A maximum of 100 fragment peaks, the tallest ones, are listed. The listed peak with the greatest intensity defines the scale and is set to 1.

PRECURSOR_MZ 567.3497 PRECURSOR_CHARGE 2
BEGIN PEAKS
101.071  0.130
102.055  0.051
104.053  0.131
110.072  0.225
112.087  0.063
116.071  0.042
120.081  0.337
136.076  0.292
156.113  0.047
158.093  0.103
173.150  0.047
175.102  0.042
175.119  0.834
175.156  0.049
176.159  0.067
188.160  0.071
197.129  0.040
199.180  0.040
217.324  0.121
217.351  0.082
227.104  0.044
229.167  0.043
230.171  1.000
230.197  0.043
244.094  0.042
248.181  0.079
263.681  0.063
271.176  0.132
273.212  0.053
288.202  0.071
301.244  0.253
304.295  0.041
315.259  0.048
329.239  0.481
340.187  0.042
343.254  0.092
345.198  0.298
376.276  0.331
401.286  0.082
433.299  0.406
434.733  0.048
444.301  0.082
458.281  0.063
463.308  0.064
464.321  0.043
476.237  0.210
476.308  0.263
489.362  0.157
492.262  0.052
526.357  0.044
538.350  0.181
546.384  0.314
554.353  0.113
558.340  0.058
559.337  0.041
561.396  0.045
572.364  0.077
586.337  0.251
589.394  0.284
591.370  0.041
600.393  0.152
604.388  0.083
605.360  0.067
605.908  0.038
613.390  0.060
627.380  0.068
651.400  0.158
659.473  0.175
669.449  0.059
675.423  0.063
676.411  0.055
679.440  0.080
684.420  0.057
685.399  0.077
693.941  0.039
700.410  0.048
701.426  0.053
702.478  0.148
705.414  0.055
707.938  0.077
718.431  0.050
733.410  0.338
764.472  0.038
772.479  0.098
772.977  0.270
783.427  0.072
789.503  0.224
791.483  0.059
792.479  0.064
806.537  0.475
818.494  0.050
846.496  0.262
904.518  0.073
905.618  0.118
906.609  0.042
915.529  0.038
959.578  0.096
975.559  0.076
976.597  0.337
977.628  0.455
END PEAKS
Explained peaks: 175.119 (y1 +R), 288.202 (y2 +L), 401.286 (y3 +L), 676.411 (y5 +QF), 789.503 (y6 +L), 345.198 (b1 +[+229.1629]-D), 458.281 (b2 +L), 586.337 (b3 +Q), 733.410 (b4 +F), 846.496 (b5 +L), 959.578 (b6 +L), 158.093 (y1-NH3), 271.176 (y2-NH3), 772.479 (y6-NH3), 705.414 (a4), 818.494 (a5), 558.340 (prec-H2O++), 101.071 (Q immonium), 112.087 (R-NH3 immonium), 120.081 (F immonium), 230.171 (tag ion)
Suggested sequence: [+229.1629]-DLQFLLR (prob. 0.99)
Molecular formula: C50[13C]4H89N12[15N]O13
Calculated mass: 1132.6807 Da
Explained intensity: 33%
From protein: Alpha-1,6-mannosylglycoprotein 6-beta-N-acetylglucosaminyltransferase A (Mgat5, Q08834)
Residues: 500-506
Protein's organism: Rattus norvegicus

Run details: Species of origin: Rattus norvegicus. Sample details: material: adenohypophysis; multiplexed conditions: negative control and GnRH (gonadorelin) treated. Proteins were subjected to digestion with trypsin. The spectra come from Q Exactive HF, and fragmentation was by HCD.